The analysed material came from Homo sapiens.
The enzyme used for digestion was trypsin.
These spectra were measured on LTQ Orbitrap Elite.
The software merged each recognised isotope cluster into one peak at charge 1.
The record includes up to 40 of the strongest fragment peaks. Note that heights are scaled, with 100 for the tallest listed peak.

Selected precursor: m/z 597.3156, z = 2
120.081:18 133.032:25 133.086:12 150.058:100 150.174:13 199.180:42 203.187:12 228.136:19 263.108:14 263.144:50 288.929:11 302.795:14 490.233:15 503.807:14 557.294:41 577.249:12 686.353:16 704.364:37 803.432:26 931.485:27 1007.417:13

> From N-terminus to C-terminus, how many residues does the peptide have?
Residue count: 10.

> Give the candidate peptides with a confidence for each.
LLSQDFVQIM
Reliability: confident, 99%

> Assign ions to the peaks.
- 120.081: F immonium
- 150.058: y1
- 199.180: a2
- 228.136: internal VQ
- 263.144: y2
- 490.233: internal QDFV
- 557.294: b5
- 686.353: b6-H2O
- 704.364: b6
- 803.432: b7
- 931.485: b8

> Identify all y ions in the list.
y1 and y2.